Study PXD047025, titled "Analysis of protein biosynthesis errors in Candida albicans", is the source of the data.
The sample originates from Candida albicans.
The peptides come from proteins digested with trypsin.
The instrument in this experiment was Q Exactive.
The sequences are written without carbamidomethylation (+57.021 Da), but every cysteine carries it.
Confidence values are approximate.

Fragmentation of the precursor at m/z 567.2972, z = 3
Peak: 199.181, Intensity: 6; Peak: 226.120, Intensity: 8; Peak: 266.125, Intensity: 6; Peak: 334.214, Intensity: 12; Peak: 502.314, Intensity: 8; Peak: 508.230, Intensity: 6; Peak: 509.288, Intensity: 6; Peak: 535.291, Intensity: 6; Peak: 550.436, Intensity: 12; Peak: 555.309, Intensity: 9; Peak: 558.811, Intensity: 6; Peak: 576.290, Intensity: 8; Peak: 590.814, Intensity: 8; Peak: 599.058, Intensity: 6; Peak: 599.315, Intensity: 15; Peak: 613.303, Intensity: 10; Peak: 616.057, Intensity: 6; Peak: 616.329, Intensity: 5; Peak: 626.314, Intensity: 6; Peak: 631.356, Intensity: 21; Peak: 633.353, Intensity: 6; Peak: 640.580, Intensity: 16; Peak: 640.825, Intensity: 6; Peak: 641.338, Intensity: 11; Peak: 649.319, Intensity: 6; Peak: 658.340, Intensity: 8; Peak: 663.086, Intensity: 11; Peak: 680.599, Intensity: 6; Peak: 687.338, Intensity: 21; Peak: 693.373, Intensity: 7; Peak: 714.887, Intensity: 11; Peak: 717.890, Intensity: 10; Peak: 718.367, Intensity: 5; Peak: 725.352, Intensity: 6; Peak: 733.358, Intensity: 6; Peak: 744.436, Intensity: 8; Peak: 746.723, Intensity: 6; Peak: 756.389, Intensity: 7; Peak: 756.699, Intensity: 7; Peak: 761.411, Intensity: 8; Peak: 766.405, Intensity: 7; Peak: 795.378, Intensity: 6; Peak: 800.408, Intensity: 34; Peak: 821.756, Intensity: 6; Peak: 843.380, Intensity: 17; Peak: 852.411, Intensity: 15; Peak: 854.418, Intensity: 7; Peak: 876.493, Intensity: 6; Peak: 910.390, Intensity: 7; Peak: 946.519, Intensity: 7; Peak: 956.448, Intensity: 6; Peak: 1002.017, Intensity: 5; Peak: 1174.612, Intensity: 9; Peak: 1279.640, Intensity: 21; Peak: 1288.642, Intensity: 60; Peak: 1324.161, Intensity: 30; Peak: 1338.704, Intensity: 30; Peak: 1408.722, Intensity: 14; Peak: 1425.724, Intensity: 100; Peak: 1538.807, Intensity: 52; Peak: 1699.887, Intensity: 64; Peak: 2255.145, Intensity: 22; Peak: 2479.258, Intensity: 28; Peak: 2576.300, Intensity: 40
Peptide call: HQFISDDLLEQARK
Posterior probability: 0.90
Theoretical neutral mass: 1698.8689 Da | Intensity explained: 18% | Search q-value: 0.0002 | From protein: Proteasome subunit alpha type (PRE10, A0A1D8PQW1) | Residues: 227-240 | Species: Candida albicans
Peak assignments: [(502.314, "y4"), (631.356, "y5"), (744.436, "y6"), (1174.612, "y10"), (717.890, "y12++"), (266.125, "b2"), (613.303, "b5"), (843.380, "b7"), (956.448, "b8"), (535.291, "y9-H2O++"), (1699.887, "p")]